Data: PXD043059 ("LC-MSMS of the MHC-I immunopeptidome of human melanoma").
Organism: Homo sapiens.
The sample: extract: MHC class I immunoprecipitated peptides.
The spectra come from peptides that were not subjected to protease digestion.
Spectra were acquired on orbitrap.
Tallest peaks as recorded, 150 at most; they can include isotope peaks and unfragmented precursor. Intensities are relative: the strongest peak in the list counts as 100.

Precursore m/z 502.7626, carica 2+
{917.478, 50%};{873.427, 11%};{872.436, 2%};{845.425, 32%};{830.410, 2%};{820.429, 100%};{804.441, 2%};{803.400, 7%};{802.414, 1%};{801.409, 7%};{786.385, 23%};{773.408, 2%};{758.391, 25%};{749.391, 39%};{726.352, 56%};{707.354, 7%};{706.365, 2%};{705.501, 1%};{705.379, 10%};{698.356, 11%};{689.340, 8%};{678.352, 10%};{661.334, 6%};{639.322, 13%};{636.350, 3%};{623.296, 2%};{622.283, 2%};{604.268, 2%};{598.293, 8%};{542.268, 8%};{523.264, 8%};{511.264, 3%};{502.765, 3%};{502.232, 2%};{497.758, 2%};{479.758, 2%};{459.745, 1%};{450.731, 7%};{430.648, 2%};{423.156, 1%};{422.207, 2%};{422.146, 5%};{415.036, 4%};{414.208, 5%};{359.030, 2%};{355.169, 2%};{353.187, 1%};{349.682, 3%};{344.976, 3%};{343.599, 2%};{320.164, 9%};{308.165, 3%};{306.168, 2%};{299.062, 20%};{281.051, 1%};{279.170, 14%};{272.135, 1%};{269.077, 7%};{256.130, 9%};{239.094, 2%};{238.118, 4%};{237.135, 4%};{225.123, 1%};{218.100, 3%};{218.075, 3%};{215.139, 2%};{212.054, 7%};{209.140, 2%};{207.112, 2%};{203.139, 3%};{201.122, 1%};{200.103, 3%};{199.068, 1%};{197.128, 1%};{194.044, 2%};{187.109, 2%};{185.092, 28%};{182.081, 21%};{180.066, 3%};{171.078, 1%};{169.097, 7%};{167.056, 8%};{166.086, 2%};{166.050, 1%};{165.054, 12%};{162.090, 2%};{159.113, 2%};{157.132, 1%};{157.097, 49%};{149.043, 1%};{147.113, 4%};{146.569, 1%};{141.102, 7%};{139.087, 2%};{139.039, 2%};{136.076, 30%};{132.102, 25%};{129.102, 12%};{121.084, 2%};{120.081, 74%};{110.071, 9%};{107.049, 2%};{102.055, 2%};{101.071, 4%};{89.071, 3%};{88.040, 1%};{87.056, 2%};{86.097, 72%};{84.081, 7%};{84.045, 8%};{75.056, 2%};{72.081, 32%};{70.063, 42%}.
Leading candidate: SPAARDQFL
Est. probability: 99%
Modified residues: none; Molecular formula: C44H69N13O14; Theoretical neutral mass: 1003.5087 Da; Matched intensity: 65%; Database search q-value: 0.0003; Source protein: Coiled-coil domain-containing protein 93 (CCDC93, Q567U6); Residues: 552-560; Protein's organism: Homo sapiens; Stretches of unproven order: R5-D6
Labelled peaks: 70.063 = imm(P), 84.045 = imm(Q-NH3), 86.097 = imm(L/I), 88.040 = imm(D), 101.071 = imm(Q), 120.081 = imm(F), 121.084 = imm(F) iso1, 132.102 = y1, 141.102 = internal PA-CO, 157.097 = a2, 169.097 = internal PA, 185.092 = b2, 238.118 = b3-H2O, 256.130 = b3, 272.135 = internal RD, 279.170 = y2, 355.169 = b7-NH3++, 414.208 = internal AARD, 450.731 = y8-NH3++, 502.765 = p++, 511.264 = internal PAARD, 598.293 = b6, 639.322 = internal PAARDQ, 661.334 = y5-NH3, 678.352 = y5, 698.356 = a7, 726.352 = b7, 749.391 = y6, 803.400 = y7-NH3, 820.429 = y7, 845.425 = a8, 873.427 = b8, 917.478 = y8